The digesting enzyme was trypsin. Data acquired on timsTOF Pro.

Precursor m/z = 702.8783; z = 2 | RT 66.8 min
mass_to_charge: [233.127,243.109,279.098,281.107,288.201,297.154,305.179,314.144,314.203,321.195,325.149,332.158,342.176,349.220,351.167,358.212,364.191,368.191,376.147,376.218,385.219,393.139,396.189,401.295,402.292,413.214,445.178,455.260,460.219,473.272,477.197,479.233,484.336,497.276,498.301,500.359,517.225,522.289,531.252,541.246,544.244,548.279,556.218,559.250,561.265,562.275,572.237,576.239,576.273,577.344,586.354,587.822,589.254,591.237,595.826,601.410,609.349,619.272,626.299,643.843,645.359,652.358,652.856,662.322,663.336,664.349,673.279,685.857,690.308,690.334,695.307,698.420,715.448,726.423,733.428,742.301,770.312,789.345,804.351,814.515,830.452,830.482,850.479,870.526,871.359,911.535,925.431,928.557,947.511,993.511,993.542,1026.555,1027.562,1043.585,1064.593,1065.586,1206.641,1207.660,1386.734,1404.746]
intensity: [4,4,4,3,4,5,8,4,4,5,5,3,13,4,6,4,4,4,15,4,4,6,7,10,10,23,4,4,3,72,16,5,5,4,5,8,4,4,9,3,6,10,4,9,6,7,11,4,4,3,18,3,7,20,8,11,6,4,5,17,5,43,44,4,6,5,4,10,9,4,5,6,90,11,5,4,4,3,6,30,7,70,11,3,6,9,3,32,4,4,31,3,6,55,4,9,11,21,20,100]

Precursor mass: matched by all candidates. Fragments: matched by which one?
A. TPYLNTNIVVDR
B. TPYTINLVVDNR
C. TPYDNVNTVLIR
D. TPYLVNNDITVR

TPYDNVNTVLIR, listed as C.

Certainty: almost certain, 99%
Labelled peaks: 288.201 y2, 401.295 y3, 500.359 y4, 601.410 y5, 715.448 y6, 814.515 y7, 928.557 y8, 1043.585 y9, 522.289 y9^2+, 1206.641 y10, 652.358 y11^2+, 477.197 b4, 591.237 b5, 690.308 b6, 804.351 b7, 698.420 y6-NH3, 349.220 y6-H2O^2+, 911.535 y8-NH3, 1026.555 y9-NH3, 643.843 y11-NH3^2+, 673.279 b6-NH3, 1404.746 parent, 376.147 PYD internal, 393.139 YDN internal, 652.856 y11^2+ iso1
Apparently also in the isolation window: VNQAYPFLPATGK, charge 2, m/z 703.38; its peaks: 342.176 b3, 376.218 y4, 413.214 b4, 473.272 y5, 576.273 b5, 586.354 y6, 733.428 y7, 830.482 y8, 993.542 y9